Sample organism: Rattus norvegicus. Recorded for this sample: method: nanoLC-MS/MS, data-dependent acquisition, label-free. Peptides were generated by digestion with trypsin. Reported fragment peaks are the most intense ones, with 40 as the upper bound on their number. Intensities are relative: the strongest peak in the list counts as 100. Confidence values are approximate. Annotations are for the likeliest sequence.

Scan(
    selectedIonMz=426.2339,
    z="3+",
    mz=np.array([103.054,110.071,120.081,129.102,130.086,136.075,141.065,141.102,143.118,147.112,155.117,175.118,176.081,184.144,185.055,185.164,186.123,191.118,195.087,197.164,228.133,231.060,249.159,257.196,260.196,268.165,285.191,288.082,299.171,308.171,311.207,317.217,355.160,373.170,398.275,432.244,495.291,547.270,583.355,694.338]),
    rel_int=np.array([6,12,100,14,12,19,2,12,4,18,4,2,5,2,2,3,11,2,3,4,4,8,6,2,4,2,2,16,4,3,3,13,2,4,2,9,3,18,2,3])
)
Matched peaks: 147.112 y1, 260.196 y2, 317.217 y3, 432.244 y4, 547.270 y5, 694.338 y6, 186.123 b1, 285.191 b2, 398.275 b3, 583.355 b5, 129.102 y1-H2O, 130.086 y1-NH3, 268.165 b2-NH3, 495.291 b4-NH3, 257.196 a2, 228.133 int IN, 231.060 int DD, 288.082 int DDG, 299.171 int INA, 120.081 Imm-F
Proposed sequence: (cam)-KVINAFDDGLK
Confidence in the match: highly likely, 85%
Next best: K(cam)VINAFDDGLK, less likely, 5%
Calculated mass: 1275.6823 Da
Explained intensity: 71%
Bonds covered: 9 of 10
Observed mass: 1275.680 Da
Residues whose order the peaks leave open: N4-A5